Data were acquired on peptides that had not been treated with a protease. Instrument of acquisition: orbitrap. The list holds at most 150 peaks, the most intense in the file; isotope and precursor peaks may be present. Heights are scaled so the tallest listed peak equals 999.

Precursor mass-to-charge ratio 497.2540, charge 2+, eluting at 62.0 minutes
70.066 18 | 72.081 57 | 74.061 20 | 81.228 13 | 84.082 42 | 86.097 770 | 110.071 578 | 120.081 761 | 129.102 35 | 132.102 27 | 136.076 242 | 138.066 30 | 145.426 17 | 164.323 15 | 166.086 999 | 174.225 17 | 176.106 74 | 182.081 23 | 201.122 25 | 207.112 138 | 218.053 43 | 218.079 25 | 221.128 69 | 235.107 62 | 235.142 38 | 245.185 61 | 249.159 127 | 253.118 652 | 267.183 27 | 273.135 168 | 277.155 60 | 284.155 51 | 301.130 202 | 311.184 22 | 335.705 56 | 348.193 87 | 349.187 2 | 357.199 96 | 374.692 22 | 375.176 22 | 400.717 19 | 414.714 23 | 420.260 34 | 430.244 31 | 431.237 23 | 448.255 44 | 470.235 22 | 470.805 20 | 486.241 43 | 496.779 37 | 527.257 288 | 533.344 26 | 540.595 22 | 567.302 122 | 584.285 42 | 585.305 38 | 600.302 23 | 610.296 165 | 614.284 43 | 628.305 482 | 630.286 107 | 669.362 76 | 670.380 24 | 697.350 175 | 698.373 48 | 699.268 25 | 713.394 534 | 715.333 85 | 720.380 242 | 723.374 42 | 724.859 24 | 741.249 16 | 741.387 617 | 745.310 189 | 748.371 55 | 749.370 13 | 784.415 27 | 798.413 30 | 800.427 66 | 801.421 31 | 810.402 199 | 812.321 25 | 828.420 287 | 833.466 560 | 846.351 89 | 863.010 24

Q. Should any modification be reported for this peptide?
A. No, none to report.

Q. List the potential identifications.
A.
* GPRTDTLSF (probable, 95%)

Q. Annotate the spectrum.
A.
immonium P	70.07
immonium T	74.06
immonium L/I	86.10
immonium F	120.08
y1	166.09
int. LS	201.12
y2-H2O	235.11
y2	253.12
b3	311.18
y3-H2O	348.19
b8 2+	414.71
int. PRTD	470.24
b5	527.26
b6-H2O	610.30
b6	628.31
a7	713.39
b7-H2O	723.37
b7	741.39
a8	800.43
b8	828.42

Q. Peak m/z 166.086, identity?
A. m/z 166.086 is y1: the last residue (F), charge 1+.

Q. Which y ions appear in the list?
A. y1 and y2.

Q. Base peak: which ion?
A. m/z 166.086 is labelled y1, which refers to the last residue (F), charge 1+.